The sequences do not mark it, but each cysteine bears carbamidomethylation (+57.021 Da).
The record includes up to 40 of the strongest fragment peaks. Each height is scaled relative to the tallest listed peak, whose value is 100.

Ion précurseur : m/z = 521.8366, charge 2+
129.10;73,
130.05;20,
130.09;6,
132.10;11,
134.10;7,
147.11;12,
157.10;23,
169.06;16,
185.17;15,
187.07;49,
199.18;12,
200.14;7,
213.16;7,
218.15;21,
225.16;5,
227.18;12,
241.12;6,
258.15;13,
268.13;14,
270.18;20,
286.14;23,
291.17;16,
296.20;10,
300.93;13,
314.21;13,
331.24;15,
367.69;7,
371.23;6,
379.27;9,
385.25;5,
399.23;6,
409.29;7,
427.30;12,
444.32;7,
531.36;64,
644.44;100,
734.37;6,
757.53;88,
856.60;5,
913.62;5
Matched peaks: 129.10 (y1-H2O); 130.09 (y1-NH3); 147.11 (y1); 157.10 (internal GV); 169.06 (b2-H2O); 185.17 (internal VI-CO); 187.07 (b2); 199.18 (internal IL-CO); 200.14 (y2-H2O); 213.16 (internal VI); 218.15 (y2); 227.18 (internal IL); 258.15 (a3); 268.13 (b3-H2O); 270.18 (internal GVI); 286.14 (b3); 314.21 (y3-NH3); 331.24 (y3); 371.23 (a4); 379.27 (y7^2); 385.25 (internal SIIA); 399.23 (b4); 427.30 (y4-NH3); 444.32 (y4); 531.36 (y5); 644.44 (y6); 757.53 (y7); 856.60 (y8); 913.62 (y9)
Peptide call: Q[Deamidated]GVILSIIAK [0.99]
Modifications: deamidation on Q1
Elemental formula: C48H87N11O14
Precursor mass error: +14.6 ppm
Explained intensity: 86%
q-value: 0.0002
Species: Brochothrix thermosphacta
Neutral mass: 1041.659 Da

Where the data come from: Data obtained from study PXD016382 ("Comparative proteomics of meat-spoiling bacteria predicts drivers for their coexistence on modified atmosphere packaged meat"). The sample: material: bacterial cells; medium: meat simulation medium; time: exponential growth phase. Proteins were subjected to digestion with trypsin. These are HCD spectra acquired on Q Exactive HF-X.